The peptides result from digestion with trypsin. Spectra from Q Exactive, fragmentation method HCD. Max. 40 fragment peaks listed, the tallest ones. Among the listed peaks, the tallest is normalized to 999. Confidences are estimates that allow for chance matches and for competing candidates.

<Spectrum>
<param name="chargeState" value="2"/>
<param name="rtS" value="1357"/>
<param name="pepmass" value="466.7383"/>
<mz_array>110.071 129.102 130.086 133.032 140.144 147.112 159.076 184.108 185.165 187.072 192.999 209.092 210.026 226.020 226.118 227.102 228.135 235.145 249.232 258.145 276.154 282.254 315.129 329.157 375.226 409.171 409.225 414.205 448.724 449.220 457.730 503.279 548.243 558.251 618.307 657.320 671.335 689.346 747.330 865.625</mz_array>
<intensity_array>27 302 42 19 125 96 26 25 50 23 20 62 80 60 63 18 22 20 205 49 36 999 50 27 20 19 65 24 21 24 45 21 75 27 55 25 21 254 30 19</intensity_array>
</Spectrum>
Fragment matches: 147.112 is y(1) +K; 276.154 is y(2) +E; 375.226 is y(3) +V; 503.279 is y(4) +Q; 618.307 is y(5) +D; 689.346 is y(6) +A; 409.225 is y(7)^2+ +K; 558.251 is b(5); 657.320 is b(6) +V; 129.102 is y(1)-H2O; 130.086 is y(1)-NH3; 258.145 is y(2)-H2O; 671.335 is y(6)-H2O; 226.118 is b(2)-H2O; 227.102 is b(2)-NH3; 457.730 is p-H2O^2+; 315.129 is int(ADQ)
Best candidate: DKADQVEK
Confidence: 99%
Other candidates: none
Mods: none
Elemental formula: C38H65N11O16
Theoretical neutral mass: 931.4611 Da
Intensity explained: 37%
Cleavages seen: 7 of 7
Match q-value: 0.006